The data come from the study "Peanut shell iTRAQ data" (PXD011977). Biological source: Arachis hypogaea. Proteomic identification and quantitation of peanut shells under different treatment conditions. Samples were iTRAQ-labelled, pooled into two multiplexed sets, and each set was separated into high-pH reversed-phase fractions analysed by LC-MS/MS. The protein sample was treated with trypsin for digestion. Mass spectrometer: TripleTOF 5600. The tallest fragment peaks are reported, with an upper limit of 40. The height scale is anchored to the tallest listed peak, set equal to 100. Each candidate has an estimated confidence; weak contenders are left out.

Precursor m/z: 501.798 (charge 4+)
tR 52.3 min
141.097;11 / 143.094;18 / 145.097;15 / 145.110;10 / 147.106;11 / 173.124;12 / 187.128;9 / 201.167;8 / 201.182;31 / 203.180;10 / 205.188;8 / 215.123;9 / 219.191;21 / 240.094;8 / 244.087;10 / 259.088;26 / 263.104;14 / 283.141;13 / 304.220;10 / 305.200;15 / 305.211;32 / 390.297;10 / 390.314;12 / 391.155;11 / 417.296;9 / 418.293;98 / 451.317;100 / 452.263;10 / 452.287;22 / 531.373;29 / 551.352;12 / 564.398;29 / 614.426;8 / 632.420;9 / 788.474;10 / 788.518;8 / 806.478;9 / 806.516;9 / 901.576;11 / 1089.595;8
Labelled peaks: 451.317 is y1 +K(+304.21), 564.398 is y2 +L, 418.293 is b1 +(+304.21)-I, 531.373 is b2 +I, 632.420 is b3 +T, 806.478 is b5 +SS, 614.426 is b3-H2O, 788.474 is b5-H2O, 901.576 is b6-H2O, 390.297 is a1, 391.155 is internal FDQ, 305.211 is cleaved tag
Proposed peptide: (+304.21)-IITSSIFDQMLK(+304.21) - 0.99
Molecular formula: C77[13C]14H154N20[15N]2O25S
Matched intensity: 50%
Neutral mass: 2003.163 Da
Order not shown by the fragments: I6-M10